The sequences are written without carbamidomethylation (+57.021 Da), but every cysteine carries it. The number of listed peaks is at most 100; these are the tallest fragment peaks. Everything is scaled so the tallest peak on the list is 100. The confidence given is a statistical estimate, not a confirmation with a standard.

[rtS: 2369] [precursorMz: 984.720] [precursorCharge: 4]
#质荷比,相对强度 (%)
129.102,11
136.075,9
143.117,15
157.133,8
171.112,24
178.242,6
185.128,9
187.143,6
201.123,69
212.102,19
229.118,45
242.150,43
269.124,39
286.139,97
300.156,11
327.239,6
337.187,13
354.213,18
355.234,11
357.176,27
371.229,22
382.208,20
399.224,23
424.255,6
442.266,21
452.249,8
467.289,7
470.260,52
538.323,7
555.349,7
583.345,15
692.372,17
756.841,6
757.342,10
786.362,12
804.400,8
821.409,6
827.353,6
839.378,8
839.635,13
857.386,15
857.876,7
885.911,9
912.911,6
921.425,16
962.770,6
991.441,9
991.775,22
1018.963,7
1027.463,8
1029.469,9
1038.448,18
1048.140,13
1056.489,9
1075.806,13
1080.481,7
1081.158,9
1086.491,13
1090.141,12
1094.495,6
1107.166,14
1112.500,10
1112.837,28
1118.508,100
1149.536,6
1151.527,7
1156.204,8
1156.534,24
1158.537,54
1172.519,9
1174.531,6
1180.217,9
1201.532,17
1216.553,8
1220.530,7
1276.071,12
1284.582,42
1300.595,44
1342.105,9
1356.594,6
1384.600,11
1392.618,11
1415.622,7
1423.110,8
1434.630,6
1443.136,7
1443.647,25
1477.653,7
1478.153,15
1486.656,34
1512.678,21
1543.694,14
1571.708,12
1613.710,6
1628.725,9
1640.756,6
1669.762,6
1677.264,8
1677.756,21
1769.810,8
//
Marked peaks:
y5 692.372
y6 +E 821.409
y9 +GCY 1201.532
y10 +V 1300.595
y11 +D 1415.622
y12 +P 1512.678
y12++ 756.841
y13 +K 1640.756
y14 +E 1769.810
y17++ +ARD 1056.489
y19++ +GF 1158.537
y21++ +HD 1284.582
y22++ +D 1342.105
y23++ +T 1392.618
y24++ +T 1443.136
y25++ +S 1486.656
y25+++ 991.441
y27++ +GI 1571.708
y27+++ 1048.140
y28++ +N 1628.725
y29++ +P 1677.264
y29+++ 1118.508
y30+++ +L 1156.204
b2 +DI 229.118
b3 +G 286.139
b4 +I 399.224
b5 +A 470.260
b6 +L 583.345
y1-H2O 129.102
y19-H2O++ 1149.536
y21-NH3++ 1276.071
y24-NH3++ 1434.630
y25-H2O++ 1477.653
y25-NH3++ 1478.153
b5-H2O 452.249
a2 201.123
a4 371.229
a5 442.266
a6 555.349
int. IG-CO 143.117
int. IA-CO 157.133
int. IG 171.112
int. IA 185.128
int. PN 212.102
int. GIA 242.150
int. PNG 269.124
int. IGIA 355.234
int. LPNG 382.208
immonium Y 136.075
y12++ 13C 757.342
y25+++ 13C 991.775
y30+++ 13C 1156.534
y29++ 13C 1677.756
Possible identities:
1) DIGIALPNGISTTDHDGFARDEKPDVGCYEYRPEK [very strong]
Molecular formula: C170H259N47O59S | Bond coverage: 22 of 34 | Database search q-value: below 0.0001 | Measured neutral mass: 3934.851 Da

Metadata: Sampled organism(s): Prevotella intermedia ATCC 25611 = DSM 20706. The sample: strain: ATCC 25611; medium: brain-heart infusion and tryptic soy broth with hemin, vitamin K and cysteine; time: 24 h growth. Digested with trypsin. The spectra were recorded on Orbitrap Fusion Lumos.